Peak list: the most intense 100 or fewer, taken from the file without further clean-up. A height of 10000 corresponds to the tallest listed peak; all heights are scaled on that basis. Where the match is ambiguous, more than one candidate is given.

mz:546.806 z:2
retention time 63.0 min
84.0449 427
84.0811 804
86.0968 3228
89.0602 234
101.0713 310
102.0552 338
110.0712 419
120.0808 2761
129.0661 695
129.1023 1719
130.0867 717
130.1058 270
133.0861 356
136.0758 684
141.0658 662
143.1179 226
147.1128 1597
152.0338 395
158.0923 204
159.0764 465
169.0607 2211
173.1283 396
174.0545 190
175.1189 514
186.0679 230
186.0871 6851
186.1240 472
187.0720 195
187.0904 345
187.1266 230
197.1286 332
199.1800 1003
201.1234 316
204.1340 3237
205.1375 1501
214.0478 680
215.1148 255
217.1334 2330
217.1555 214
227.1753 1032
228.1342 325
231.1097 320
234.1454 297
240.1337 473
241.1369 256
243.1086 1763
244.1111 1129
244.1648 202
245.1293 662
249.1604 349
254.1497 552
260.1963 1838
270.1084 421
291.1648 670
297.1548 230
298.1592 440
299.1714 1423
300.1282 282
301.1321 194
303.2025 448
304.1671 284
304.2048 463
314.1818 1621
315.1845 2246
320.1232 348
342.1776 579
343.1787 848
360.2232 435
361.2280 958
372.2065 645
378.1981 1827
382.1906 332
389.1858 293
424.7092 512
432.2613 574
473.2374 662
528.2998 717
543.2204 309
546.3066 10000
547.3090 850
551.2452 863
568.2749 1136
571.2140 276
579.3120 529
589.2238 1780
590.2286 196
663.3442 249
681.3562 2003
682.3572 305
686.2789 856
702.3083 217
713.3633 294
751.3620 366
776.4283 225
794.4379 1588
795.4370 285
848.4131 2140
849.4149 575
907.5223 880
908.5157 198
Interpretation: GQILLW[+3.9949]SGSK (confidence 90%)
Mods: oxidation to kynurenine on W6
Calculated mass: 1091.5975 Da
Bond coverage: 8 of 9
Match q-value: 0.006
Fragment annotation:
84.0449,Imm-Q-NH3
84.0811,Imm-K-NH3
86.0968,Imm-L/I
101.0713,Imm-Q
129.1023,y1-H2O
130.0867,y1-NH3
130.1058,y1-H2O 13C
147.1128,y1
158.0923,a2
169.0607,b2-NH3
186.0871,b2
187.0904,b2 13C
234.1454,y2
291.1648,y3
299.1714,b3
378.1981,y4
551.2452,y5-NH3
568.2749,y5
663.3442,y6-H2O
681.3562,y6
682.3572,y6 13C
776.4283,y7-H2O
794.4379,y7
795.4370,y7 13C
907.5223,y8

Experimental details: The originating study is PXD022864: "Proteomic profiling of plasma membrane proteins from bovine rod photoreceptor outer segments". Organisms in this study: Bos taurus and Mus musculus. Conditions of this sample: material: retina serial section; section number: 2. For digestion, trypsin was used. Spectra were recorded on Q Exactive HF using HCD fragmentation.